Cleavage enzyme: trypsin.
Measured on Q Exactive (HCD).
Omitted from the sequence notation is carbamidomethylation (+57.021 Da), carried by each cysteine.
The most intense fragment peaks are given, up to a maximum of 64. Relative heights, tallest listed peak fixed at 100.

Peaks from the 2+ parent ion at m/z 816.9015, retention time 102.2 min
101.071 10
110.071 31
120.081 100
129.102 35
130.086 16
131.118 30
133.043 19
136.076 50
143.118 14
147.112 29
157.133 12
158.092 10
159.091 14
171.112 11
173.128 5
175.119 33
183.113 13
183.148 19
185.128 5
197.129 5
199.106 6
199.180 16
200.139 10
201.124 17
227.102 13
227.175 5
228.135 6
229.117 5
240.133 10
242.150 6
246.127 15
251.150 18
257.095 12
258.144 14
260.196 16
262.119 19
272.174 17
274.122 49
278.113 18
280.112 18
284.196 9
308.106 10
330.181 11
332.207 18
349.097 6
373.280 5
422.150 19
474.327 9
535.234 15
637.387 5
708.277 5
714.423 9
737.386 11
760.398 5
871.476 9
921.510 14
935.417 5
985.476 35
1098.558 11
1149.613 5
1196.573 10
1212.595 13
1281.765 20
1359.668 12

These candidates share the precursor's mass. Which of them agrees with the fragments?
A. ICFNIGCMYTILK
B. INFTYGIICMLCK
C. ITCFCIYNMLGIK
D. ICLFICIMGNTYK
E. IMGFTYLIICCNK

A: ICFNIGCMYTILK.

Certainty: 0.99
Peaks accounted for: 147.11 = y1 | 260.20 = y2 | 373.28 = y3 | 474.33 = y4 | 637.39 = y5 | 985.48 = y8 | 1098.56 = y9 | 1212.60 = y10 | 1359.67 = y11 | 274.12 = b2 | 535.23 = b4 | 129.10 = y1-H2O | 130.09 = y1-NH3 | 246.13 = a2 | 349.10 = int GCM | 422.15 = int CFN | 120.08 = F immonium | 133.04 = C(cam) immonium | 136.08 = Y immonium